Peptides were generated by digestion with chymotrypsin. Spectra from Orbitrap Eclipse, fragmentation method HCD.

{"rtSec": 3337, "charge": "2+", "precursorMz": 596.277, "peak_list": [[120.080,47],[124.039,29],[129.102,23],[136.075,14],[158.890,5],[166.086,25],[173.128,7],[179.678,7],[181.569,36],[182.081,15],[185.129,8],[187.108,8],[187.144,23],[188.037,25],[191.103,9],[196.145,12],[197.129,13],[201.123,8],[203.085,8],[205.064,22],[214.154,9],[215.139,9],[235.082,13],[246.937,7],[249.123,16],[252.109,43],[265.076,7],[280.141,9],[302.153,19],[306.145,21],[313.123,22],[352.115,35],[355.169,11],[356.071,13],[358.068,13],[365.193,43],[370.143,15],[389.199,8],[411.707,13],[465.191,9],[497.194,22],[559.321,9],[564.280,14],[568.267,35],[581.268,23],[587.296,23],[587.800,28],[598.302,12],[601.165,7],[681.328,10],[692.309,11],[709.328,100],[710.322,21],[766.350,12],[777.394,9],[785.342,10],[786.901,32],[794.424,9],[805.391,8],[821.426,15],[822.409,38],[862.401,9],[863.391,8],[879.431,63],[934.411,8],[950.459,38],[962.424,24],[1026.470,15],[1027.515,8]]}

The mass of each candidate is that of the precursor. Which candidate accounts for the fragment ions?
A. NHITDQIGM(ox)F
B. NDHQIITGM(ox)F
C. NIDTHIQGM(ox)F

Chosen: A (NHITDQIGM(ox)F). Per candidate, the matched b and y ions number 12 for A, 7 for B and 8 for C.

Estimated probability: 0.99
Annotation:
166.09,y1
313.12,y2
370.14,y3
252.11,b2
365.19,b3
581.27,b5
709.33,b6
355.17,b6²⁺
822.41,b7
411.71,b7²⁺
879.43,b8
1026.47,b9
249.12,y2-CH4SO
306.15,y3-CH4SO
235.08,b2-NH3
805.39,b7-NH3
862.40,b8-NH3
681.33,a6
564.28,precursor-CH4SO²⁺
120.08,immonium F